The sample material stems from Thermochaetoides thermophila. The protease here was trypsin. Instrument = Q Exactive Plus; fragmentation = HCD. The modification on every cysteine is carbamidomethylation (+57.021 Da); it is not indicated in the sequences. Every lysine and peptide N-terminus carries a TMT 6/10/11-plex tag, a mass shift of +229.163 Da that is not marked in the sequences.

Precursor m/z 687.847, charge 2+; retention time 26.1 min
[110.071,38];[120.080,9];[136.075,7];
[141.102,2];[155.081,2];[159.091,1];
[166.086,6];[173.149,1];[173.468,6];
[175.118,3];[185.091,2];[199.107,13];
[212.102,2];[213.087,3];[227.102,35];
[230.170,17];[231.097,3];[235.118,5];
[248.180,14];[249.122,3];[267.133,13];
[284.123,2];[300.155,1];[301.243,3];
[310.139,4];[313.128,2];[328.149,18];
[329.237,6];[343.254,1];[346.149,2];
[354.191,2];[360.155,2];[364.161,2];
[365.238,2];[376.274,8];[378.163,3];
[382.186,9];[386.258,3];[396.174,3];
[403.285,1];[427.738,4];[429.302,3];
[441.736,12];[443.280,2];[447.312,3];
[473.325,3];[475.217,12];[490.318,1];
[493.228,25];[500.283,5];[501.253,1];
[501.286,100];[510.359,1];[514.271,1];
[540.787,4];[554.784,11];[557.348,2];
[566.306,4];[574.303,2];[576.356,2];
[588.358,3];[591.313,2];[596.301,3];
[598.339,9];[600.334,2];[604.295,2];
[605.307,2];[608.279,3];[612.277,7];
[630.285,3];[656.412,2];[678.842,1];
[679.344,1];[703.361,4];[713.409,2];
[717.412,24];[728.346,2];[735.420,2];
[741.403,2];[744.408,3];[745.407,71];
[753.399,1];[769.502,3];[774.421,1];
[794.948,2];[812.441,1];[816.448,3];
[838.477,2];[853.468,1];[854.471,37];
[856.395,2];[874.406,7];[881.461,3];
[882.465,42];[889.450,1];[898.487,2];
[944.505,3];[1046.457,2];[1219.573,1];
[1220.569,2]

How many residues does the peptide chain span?
The peptide is 10 residues long.

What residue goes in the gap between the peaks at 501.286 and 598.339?
The peaks are 97.053 apart, matching proline (P) with residue mass 97.053.

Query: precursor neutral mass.
Applying (m/z − 1.00728) × 2 yields 1373.679 Da.

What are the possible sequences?
VGDPFHPETF
Confidence: 99%

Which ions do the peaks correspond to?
{"y1": 166.086, "y2": 267.133, "y3": 396.174, "y4": 493.228, "y5": 630.285, "y7": 874.406, "y9": 1046.457, "b1": 329.237, "b2": 386.258, "b3": 501.286, "b4": 598.339, "b5": 745.407, "b6": 882.465, "b6 2+": 441.736, "b8 2+": 554.784, "b9 2+": 605.307, "y2-H2O": 249.122, "y3-H2O": 378.163, "y4-H2O": 475.217, "y5-H2O": 612.277, "y7-H2O": 856.395, "b9-H2O 2+": 596.301, "a1": 301.243, "a5": 717.412, "a6": 854.471, "precursor-H2O 2+": 678.842, "DP-CO internal": 185.091, "PE-CO internal": 199.107, "DP internal": 213.087, "PE internal": 227.102, "ET internal": 231.097, "HP internal": 235.118, "PET-H2O internal": 310.139, "PET internal": 328.149, "HPE-H2O internal": 346.149, "DPF internal": 360.155, "HPE internal": 364.161, "PFH internal": 382.186, "PFHPE internal": 608.279, "immonium H": 110.071, "immonium F": 120.080, "cleaved tag": 230.170, "precursor-H2O 2+ isotope": 679.344}

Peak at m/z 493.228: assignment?
The ion observed at m/z 493.228 is y4. It represents the last 4 residues (PETF), charge 1+.

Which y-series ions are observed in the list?
y1, y2, y3, y4, y5, y7 and y9.

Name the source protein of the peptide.
aldehyde dehydrogenase (NAD(+)) (CTHT_0006570, G0RYG1, Chaetomium thermophilum), residues 421 to 430.

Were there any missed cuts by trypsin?
No missed sites.